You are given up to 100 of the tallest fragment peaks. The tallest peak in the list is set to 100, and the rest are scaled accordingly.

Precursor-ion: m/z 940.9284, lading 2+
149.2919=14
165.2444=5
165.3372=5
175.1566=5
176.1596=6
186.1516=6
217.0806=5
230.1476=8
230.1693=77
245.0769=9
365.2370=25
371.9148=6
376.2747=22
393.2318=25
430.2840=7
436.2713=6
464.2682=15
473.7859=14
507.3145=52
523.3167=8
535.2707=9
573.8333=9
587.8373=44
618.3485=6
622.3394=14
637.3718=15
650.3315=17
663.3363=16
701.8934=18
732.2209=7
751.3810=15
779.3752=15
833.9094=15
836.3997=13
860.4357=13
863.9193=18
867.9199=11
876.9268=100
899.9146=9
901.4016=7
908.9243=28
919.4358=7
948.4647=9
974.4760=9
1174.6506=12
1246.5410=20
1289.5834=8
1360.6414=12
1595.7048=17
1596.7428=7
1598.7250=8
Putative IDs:
1. (tmt)-YAGEEGM(ox)M(ox)EDMK(tmt) 99%
Mods: a TMT 6/10/11-plex tag on the N-terminus, oxidation on M7, oxidation on M8 and a TMT 6/10/11-plex tag on K12
Formula: C72[13C]8H127N15[15N]2O28S3
Precursor mass error: +0.8 ppm
Share of listed intensity explained: 40%
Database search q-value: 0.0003
Fragment assignments:
m/z 376.2747: y1
m/z 507.3145: y2
m/z 622.3394: y3
m/z 751.3810: y4
m/z 393.2318: b1
m/z 464.2682: b2
m/z 650.3315: b4
m/z 779.3752: b5
m/z 836.3997: b6
m/z 919.4358: b7-CH4SO
m/z 365.2370: a1
m/z 436.2713: a2
m/z 908.9243: precursor-CH4SO^2+
m/z 230.1693: intact tag

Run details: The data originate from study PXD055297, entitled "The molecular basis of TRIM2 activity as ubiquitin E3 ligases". The study covers Homo sapiens and Mus musculus. Sample conditions: method: TMT isobaric labelling, high pH reversed-phase fractionation, nanoLC-MS/MS DDA; fraction: fraction 7. The protease here was trypsin. Fragmentation was done with HCD.